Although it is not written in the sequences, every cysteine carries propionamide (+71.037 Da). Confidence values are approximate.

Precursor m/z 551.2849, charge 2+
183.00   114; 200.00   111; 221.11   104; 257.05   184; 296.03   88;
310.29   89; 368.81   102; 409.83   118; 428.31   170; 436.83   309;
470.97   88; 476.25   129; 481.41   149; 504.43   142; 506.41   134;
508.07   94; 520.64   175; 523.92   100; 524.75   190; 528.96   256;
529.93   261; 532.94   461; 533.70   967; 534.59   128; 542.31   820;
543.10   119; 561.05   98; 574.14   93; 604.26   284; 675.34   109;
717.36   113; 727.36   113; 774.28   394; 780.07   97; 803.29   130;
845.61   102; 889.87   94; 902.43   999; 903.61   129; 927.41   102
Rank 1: AQGAGIQTAER
ID confidence: near certain
Molecular formula: C44H76N16O17 | Monoisotopic mass: 1100.5574 Da | Backbone bonds with an ion: 8 of 10 | Source protein: NifB/NifX family molybdenum-iron cluster-binding protein (Defa_03290, A0ABQ0E5B5) | Organism: Desulfovibrio falkowii | Order taken from the database: A1-Q2, A9-E10
Fragment annotation:
183.00: b2-NH3+
200.00: b2+
257.05: b3+
476.25: y4+
542.31: precursor-H2O++
604.26: y5+
717.36: y6+
727.36: b8+
774.28: y7+
902.43: y9+
903.61: y9+ isotope
927.41: b10+

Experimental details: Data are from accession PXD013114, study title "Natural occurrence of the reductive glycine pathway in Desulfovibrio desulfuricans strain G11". Taxon: Desulfovibrio falkowii. Tests whether Desulfovibrio desulfuricans strain G11 fixes CO2 through the reductive glycine pathway. Label-free proteomes of cells grown autotrophically (H2/CO2/sulphate) were compared with cells grown heterotrophically with added acetate (acetate/H2/CO2/sulphate), in biological replicates; only two heterotrophic runs are in this set. Cell pellets sonicated; 10 µg protein on C18 Empore stage-tip, DTT reduction, alkylation, on-tip trypsin digestion; nanoLC (Magic C18AQ) with LTQ-Orbitrap XL, label-free. The sample: strain: G11 (DSM 7057); material: cells; medium: heterotrophic (acetate/H2/CO2/sulphate); time: late exponential phase. Peptides were generated by digestion with trypsin. Fragmentation = CID. Expect fragment mass errors of up to 0.5 m/z.